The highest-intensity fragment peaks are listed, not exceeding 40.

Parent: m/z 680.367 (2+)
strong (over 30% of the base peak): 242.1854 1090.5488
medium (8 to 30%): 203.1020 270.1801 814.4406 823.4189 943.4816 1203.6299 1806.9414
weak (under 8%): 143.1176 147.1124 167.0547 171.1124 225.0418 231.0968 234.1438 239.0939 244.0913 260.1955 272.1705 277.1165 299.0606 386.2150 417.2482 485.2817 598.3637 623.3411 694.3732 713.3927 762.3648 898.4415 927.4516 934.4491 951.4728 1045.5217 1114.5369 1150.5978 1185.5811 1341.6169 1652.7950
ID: [+57.0215]-VLFETDLVNPR, 0.80; or something unlisted, 0.20
Precursor neutral mass: 1358.719 Da
Peak labels:
272.1705  y_2
386.2150  y_3
485.2817  y_4
598.3637  y_5
713.3927  y_6
814.4406  y_7
943.4816  y_8
1090.5488  y_9
1203.6299  y_10
270.1801  b_2
417.2482  b_3
762.3648  b_6
242.1854  a_2
203.1020  int. ET-CO
231.0968  int. ET
277.1165  int. FE

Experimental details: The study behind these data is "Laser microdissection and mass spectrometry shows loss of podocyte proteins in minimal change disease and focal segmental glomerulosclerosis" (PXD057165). Sampled organism(s): Homo sapiens. The sample: material: kidney glomeruli (laser-microdissected, FFPE biopsy); clinical group: control (time zero kidney transplant). The protease used was trypsin. The mass spectrometer used for acquisition was Q Exactive.